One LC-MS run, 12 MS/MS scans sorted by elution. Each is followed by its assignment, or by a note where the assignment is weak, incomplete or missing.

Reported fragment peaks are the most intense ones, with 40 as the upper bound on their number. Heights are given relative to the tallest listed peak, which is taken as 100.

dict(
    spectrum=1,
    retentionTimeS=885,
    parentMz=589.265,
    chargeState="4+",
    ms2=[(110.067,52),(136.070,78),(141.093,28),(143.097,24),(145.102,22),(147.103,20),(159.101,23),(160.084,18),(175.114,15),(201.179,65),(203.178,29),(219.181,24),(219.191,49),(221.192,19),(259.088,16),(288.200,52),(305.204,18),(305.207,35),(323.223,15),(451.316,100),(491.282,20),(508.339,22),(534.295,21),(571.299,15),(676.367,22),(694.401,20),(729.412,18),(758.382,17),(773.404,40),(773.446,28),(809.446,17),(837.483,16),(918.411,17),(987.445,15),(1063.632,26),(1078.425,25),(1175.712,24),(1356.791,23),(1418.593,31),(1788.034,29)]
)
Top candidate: [iTRAQ8plex]-DNSHC[Carbamidomethyl]C[Carbamidomethyl]PQDYPIC[Carbamidomethyl]DIR
Estimated confidence: fairly confident, 90%
Share of listed intensity explained: 18%; Neutral mass: 2353.031 Da
Fragment annotation: 288.200 [y2], 534.295 [b2], 758.382 [b4], 773.404 [y6], 918.411 [b5], 1078.425 [b6], 1418.593 [b9]

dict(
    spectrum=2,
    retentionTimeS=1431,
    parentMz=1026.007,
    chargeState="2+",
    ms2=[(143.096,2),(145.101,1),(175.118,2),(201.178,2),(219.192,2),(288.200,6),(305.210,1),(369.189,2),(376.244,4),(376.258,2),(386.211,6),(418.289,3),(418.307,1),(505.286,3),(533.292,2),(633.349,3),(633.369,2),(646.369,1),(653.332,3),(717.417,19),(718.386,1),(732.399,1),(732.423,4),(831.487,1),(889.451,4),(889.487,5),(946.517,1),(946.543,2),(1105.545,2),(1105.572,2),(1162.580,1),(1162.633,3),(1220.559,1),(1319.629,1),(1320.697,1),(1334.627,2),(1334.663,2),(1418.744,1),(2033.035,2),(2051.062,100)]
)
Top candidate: [iTRAQ8plex]-IMGEQEQYDSYDIR
Estimated confidence: fairly confident, 90%
Share of listed intensity explained: 9%; Neutral mass: 2049.999 Da
Fragment annotation: 175.118 [y1], 288.200 [y2], 386.211 [y3-NH3], 418.289 [b1], 653.332 [y5]

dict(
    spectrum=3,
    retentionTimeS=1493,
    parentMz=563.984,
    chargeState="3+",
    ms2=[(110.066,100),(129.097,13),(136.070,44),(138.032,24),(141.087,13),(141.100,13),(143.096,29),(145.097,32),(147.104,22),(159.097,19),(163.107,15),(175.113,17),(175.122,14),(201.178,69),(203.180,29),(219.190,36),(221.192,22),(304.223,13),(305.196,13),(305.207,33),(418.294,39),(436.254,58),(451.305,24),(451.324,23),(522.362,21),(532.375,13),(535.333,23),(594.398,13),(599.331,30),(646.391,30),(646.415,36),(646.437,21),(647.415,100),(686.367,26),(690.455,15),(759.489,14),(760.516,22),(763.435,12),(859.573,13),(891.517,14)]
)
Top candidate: [iTRAQ8plex]-MVLDQLSPNNVR
Estimated confidence: fairly confident, 90%
Share of listed intensity explained: 16%; Neutral mass: 1688.930 Da
Fragment annotation: 175.122 [y1], 436.254 [b1], 535.333 [b2], 599.331 [y5], 686.367 [y6], 763.435 [b4], 891.517 [b5]

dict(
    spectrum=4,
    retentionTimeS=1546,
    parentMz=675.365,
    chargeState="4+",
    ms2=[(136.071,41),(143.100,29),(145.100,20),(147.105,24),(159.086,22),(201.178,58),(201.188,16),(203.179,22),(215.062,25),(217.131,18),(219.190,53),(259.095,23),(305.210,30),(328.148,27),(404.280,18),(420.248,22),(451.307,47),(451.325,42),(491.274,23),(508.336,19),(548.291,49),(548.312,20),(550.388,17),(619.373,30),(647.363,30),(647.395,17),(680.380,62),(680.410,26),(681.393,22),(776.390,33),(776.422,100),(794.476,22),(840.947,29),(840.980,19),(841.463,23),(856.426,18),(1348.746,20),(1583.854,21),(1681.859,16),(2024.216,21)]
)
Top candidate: [iTRAQ8plex]-DAGVEIEPFGDLNTEAERK[iTRAQ8plex]
Estimated confidence: fairly confident, 90%
Share of listed intensity explained: 30%; Neutral mass: 2697.431 Da
Fragment annotation: 305.210 [intact tag], 451.325 [y1], 491.274 [b2], 548.291 [b3], 619.373 [a4], 647.363 [b4], 776.422 [b5], 840.947 [y12 2+], 1583.854 [y11]

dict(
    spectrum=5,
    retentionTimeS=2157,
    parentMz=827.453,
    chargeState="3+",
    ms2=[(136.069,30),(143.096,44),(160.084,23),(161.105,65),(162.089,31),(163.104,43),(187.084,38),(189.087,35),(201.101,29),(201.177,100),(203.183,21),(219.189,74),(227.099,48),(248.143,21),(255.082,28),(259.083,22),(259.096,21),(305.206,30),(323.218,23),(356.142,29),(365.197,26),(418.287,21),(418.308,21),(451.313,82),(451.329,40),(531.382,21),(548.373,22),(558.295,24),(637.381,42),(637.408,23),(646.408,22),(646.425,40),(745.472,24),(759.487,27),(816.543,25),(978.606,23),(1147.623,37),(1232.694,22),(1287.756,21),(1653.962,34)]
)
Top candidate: [iTRAQ8plex]-LLDVASEDPEEPMIGEK[iTRAQ8plex]
Estimated confidence: fairly confident, 90%
Share of listed intensity explained: 17%; Source protein: Uncharacterized protein (Ahy_A01g001768, A0A445EPD7); Protein positions: 964-980; Neutral mass: 2479.337 Da
Fragment annotation: 451.313 [y1], 531.382 [b2], 637.381 [y3], 646.408 [b3], 745.472 [b4], 1147.623 [b8]

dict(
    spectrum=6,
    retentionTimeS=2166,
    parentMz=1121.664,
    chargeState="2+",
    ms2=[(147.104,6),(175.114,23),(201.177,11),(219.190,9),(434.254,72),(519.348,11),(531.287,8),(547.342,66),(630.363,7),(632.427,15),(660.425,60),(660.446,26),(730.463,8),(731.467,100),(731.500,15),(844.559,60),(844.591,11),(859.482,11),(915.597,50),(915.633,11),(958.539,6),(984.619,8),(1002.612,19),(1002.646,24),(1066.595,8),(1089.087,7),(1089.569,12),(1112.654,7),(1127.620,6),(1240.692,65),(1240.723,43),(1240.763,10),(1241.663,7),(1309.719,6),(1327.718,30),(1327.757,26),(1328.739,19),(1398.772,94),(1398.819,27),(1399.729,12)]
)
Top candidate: [iTRAQ8plex]-ELLAIASPGQVTQVQLDR
Estimated confidence: confident, 99%
Share of listed intensity explained: 68%; Neutral mass: 2241.313 Da
Fragment annotation: 434.254 [b1], 519.348 [a2], 531.287 [y4], 547.342 [b2], 630.363 [y5], 632.427 [a3], 660.425 [b3], 731.467 [b4], 844.559 [b5], 859.482 [y7], 915.597 [b6], 958.539 [y8], 984.619 [b7-H2O], 1002.612 [b7], 1112.654 [precursor-H2O 2+], 1240.692 [y11], 1309.719 [y12-H2O], 1327.718 [y12], 1398.772 [y13]

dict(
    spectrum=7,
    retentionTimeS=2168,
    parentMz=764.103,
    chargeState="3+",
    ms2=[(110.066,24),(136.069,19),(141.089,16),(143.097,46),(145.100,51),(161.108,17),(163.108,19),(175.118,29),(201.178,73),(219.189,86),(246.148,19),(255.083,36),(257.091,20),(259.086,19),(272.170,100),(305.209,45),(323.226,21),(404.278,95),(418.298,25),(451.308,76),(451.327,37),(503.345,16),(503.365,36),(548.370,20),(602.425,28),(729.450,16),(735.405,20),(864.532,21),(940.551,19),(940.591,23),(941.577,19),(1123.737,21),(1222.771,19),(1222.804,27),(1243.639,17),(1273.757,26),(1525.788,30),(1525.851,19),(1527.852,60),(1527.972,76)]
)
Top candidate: [iTRAQ8plex]-K[iTRAQ8plex]YFPELAIGFEDPR
Estimated confidence: leaning, 75%
Neutral mass: 2289.287 Da
Fragment annotation: 175.118 [y1], 272.170 [y2], 1243.639 [y11], 1273.757 [b5]

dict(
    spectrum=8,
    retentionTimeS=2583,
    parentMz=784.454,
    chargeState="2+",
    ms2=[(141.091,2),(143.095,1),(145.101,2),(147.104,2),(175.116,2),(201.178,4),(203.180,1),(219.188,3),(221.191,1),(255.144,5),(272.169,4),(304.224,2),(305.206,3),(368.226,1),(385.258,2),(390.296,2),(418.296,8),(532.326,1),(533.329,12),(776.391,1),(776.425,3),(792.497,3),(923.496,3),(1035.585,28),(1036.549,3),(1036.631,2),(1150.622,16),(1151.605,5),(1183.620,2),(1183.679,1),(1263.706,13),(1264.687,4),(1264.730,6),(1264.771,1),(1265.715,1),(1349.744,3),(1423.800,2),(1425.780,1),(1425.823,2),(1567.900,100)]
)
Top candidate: [iTRAQ8plex]-IDGGEFLFLPR
Estimated confidence: confident, 99%
Share of listed intensity explained: 17%; Neutral mass: 1566.893 Da
Fragment annotation: 175.116 [y1], 255.144 [y2-NH3], 272.169 [y2], 368.226 [y3-NH3], 385.258 [y3], 390.296 [a1], 418.296 [b1], 532.326 [y4], 533.329 [b2], 923.496 [b6], 1036.549 [b7], 1183.620 [b8]

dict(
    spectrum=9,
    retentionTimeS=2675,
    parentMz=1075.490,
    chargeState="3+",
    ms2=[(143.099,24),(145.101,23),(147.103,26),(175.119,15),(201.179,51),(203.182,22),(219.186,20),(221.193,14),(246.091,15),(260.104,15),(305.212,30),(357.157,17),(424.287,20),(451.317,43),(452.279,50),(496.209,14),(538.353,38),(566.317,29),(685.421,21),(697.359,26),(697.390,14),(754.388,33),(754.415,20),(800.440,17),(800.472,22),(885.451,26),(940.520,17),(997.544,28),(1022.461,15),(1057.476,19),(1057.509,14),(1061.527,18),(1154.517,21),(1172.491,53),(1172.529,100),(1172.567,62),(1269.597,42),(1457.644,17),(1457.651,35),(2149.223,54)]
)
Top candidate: [iTRAQ8plex]-FGGMGMGDDPMGAMGAMGGMGGM[Oxidation]DFSK[iTRAQ8plex]
Estimated confidence: leaning, 75%
Neutral mass: 3223.448 Da
Fragment annotation: 246.091 [GGM internal], 260.104 [MGA internal], 305.212 [intact tag], 357.157 [PMGA internal], 424.287 [a1], 451.317 [y1], 452.279 [b1], 538.353 [y2], 566.317 [b3], 685.421 [y3], 697.359 [b4], 754.388 [b5], 800.440 [y4], 1057.476 [b8], 1061.527 [y7], 1172.491 [b9], 1457.644 [b12]

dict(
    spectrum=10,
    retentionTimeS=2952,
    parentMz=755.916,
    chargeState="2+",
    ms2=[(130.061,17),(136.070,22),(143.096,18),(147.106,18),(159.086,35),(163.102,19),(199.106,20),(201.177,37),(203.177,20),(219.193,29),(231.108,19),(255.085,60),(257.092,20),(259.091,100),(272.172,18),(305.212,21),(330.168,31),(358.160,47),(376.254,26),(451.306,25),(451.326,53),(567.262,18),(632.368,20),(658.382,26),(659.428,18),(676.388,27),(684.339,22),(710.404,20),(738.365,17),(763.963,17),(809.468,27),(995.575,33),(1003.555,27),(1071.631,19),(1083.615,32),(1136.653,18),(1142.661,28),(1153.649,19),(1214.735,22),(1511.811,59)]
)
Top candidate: [Acetyl]-TDVASSVVHEVLGR
Estimated confidence: fairly confident, 90%
Share of listed intensity explained: 27%; Neutral mass: 1509.817 Da
Fragment annotation: 259.091 [b2], 330.168 [a3], 358.160 [b3], 684.339 [b7-H2O], 710.404 [y6], 809.468 [y7], 995.575 [y9], 1153.649 [y11]

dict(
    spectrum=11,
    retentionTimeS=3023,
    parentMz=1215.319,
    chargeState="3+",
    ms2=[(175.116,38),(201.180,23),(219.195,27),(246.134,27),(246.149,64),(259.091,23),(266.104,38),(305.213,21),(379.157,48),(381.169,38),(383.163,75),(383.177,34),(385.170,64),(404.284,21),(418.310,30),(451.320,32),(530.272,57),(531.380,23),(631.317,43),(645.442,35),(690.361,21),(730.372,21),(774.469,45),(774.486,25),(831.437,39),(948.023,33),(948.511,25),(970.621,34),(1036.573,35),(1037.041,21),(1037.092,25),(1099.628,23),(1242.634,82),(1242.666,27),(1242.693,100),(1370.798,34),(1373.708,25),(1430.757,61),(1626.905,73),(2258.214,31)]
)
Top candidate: [iTRAQ8plex]-LINEPVEGGEGNLFGQLAAGMPQSVTVTPEER
Estimated confidence: fairly confident, 90%
Share of listed intensity explained: 16%; Neutral mass: 3642.935 Da
Fragment annotation: 175.116 [y1], 305.213 [intact tag], 531.380 [b2], 730.372 [y6], 774.469 [b4], 1099.628 [b7], 1242.634 [y11]

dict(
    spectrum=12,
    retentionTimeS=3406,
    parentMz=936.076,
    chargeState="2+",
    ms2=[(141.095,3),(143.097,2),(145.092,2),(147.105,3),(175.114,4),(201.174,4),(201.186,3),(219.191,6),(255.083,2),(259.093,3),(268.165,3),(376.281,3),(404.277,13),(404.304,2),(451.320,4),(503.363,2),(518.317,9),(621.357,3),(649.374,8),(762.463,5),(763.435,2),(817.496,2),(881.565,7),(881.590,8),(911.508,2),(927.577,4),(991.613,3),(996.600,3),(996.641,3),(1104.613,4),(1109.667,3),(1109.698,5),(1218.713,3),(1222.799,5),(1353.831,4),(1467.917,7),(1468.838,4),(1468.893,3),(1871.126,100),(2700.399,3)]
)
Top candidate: [iTRAQ8plex]-VNMILDNLPVAVLR
Estimated confidence: confident, 99%
Share of listed intensity explained: 61%; Neutral mass: 1870.137 Da
Fragment annotation: 376.281 [a1], 404.277 [b1], 518.317 [b2], 649.374 [b3], 762.463 [b4], 881.565 [y8], 996.600 [y9], 1104.613 [b7], 1109.667 [y10], 1353.831 [y12], 1871.126 [precursor]

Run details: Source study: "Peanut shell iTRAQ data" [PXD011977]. Species: Arachis hypogaea. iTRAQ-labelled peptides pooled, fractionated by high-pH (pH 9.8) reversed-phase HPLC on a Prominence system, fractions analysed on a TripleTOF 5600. Sample details: run type: fraction series; material: shell; extract: high-pH reversed-phase peptide fraction; itraq channels: mixed treatment conditions. Enzyme: trypsin. MS/MS acquired on TripleTOF 5600.